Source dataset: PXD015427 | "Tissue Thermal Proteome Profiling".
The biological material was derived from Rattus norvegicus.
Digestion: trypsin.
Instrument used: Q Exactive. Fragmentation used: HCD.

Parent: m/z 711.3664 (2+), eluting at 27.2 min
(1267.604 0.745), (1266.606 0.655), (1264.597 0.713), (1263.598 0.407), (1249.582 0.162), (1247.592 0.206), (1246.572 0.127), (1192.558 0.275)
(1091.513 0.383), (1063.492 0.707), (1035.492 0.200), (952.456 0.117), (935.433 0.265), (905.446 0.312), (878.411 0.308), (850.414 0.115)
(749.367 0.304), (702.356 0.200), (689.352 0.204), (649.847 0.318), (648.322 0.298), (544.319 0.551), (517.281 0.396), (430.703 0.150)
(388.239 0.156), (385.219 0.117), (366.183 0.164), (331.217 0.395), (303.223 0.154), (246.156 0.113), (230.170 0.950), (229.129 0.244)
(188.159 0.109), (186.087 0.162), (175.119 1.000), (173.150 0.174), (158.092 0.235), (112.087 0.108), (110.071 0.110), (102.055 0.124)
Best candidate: [TMT6plex]-TGEMTEGQIAR
How sure: 99%
Modifications: a TMT 6/10/11-plex tag on the N-terminus | Theoretical neutral mass: 1420.7183 Da | Precursor error: -0.1 ppm | Explained intensity: 62% | Residues whose order the peaks leave open: none
Fragment ions:
102.055 → imm E
112.087 → imm R-NH3
158.092 → y1-NH3
175.119 → y1
186.087 → internal-GQ
229.129 → y2-NH3
230.170 → whole tag
246.156 → y2
303.223 → a1
331.217 → b1
388.239 → b2
517.281 → b3
544.319 → y5
648.322 → b4
702.356 → prec-H2O^2
749.367 → b5
850.414 → a6
878.411 → b6
905.446 → y8
935.433 → b7
1035.492 → a8
1063.492 → b8
1091.513 → y10